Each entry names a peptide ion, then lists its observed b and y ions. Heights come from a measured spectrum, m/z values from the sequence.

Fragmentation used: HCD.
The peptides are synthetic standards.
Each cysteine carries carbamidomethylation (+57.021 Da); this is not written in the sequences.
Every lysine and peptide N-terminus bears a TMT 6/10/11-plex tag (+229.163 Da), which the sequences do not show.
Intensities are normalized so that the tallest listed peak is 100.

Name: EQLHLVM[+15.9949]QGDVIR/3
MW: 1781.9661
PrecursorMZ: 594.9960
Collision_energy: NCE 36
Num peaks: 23
175.119 12 y1
288.203 3 y2
359.213 3 b1
369.211 100 b4++
387.271 15 y3
417.711 2 y7++
425.753 29 b5++
475.287 9 b6++
487.271 27 b2
502.298 2 y4
548.805 5 b7++
559.320 13 y5
592.316 2 y10++
600.355 71 b3
612.834 1 b8++
687.378 17 y6
698.858 6 b10++
737.414 21 b4
834.414 11 y7
850.498 4 b5
933.482 8 y8
949.567 2 b6
1046.566 3 y9

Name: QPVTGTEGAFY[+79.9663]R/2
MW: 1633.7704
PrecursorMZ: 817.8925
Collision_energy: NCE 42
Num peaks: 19
175.119 41 y1
358.229 100 b1
418.149 7 y2
455.282 9 b2
554.350 16 b3
565.217 4 y3
636.254 8 y4
655.398 7 b4
693.276 32 y5
712.419 4 b5
813.467 4 b6
822.318 3 y6
923.366 4 y7
942.509 4 b7
980.387 11 y8
999.531 7 b8
1070.568 5 b9
1081.435 14 y9
1277.556 21 y11

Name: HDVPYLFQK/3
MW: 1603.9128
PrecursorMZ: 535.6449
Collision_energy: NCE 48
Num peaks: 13
184.118 3 b1++
241.632 10 b2++
291.166 6 b3++
339.692 3 b4++
367.229 15 b1
376.276 34 y1
482.256 100 b2
504.334 21 y2
581.324 47 b3
651.403 13 y3
678.377 3 b4
764.487 3 y4
841.441 4 b5

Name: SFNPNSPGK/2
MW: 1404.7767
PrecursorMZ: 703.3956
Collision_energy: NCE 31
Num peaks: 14
317.202 19 b1
376.276 12 y1
414.742 8 y6++
464.271 24 b2
530.350 66 y3
578.314 89 b3
617.382 29 y4
675.366 7 b4
731.425 9 y5
789.409 18 b5
828.478 100 y6
876.441 44 b6
942.521 27 y7
1089.589 17 y8

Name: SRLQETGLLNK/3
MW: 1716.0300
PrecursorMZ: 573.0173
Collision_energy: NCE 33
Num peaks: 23
237.155 9 b2++
293.697 5 b3++
302.205 11 y3++
357.727 5 b4++
376.276 36 y1
422.248 36 b5++
472.772 19 b6++
490.319 100 y2
501.283 33 b7++
557.825 68 b8++
586.387 7 b3
603.403 75 y3
614.367 44 b9++
622.874 3 y9++
671.388 16 b10++
716.487 8 y4
773.508 19 y5
843.489 3 b5
874.556 16 y6
1001.558 5 b7
1003.599 3 y7
1114.642 7 b8
1227.726 3 b9

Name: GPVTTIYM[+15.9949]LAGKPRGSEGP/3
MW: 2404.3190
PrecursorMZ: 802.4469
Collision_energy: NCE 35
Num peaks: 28
116.071 14 y1
173.092 13 y2
287.192 50 b1
384.244 3 b2
446.188 3 y5
483.313 30 b3
528.804 10 y8++
557.314 23 y9++
584.361 27 b4
592.833 29 y10++
649.375 26 y11++
685.408 85 b5
699.342 69 y7
722.893 4 y12++
798.492 100 b6
804.424 8 y13++
853.999 20 b12++
961.556 29 b7
1056.600 25 y8
1060.075 7 y18++
1108.591 13 b8
1113.621 54 y9
1117.124 5 b17++
1184.658 41 y10
1221.675 4 b9
1297.743 22 y11
1444.778 5 y12
1607.841 4 y13

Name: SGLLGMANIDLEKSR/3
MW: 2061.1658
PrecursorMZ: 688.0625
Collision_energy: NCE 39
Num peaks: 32
175.119 21 y1
262.151 7 y2
310.208 20 y3++
317.202 13 b1
374.224 14 b2
374.729 4 y4++
431.271 100 y5++
487.308 33 b3
488.785 4 y6++
545.327 4 y7++
600.392 17 b4
619.409 5 y3
637.867 4 y9++
657.413 37 b5
703.387 4 y10++
731.898 7 y11++
748.451 3 y4
788.454 19 b6
844.982 2 y13++
859.491 8 b7
861.536 9 y5
873.493 4 y14++
901.018 1 b13++
944.534 6 b14++
973.534 9 b8
976.562 8 y6
1086.618 1 b9
1089.646 3 y7
1201.645 6 b10
1203.689 4 y8
1274.727 2 y9
1462.789 2 y11

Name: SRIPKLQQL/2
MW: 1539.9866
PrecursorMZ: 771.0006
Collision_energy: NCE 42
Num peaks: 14
132.102 4 y1
260.160 5 y2
317.202 20 b1
473.303 100 b2
520.853 36 b5++
577.395 30 b6++
586.387 26 b3
641.424 63 b7++
683.440 28 b4
705.453 30 b8++
858.561 8 y5
955.614 56 y6
1068.698 11 y7
1153.782 4 b6

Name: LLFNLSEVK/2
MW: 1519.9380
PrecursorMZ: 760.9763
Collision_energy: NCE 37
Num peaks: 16
343.254 100 b1
376.276 63 y1
456.338 77 b2
475.344 38 y2
603.407 37 b3
604.387 24 y3
691.419 52 y4
717.450 53 b4
804.503 32 y5
830.534 27 b5
917.566 17 b6
918.546 41 y6
1046.608 31 b7
1065.614 42 y7
1145.677 17 b8
1178.698 35 y8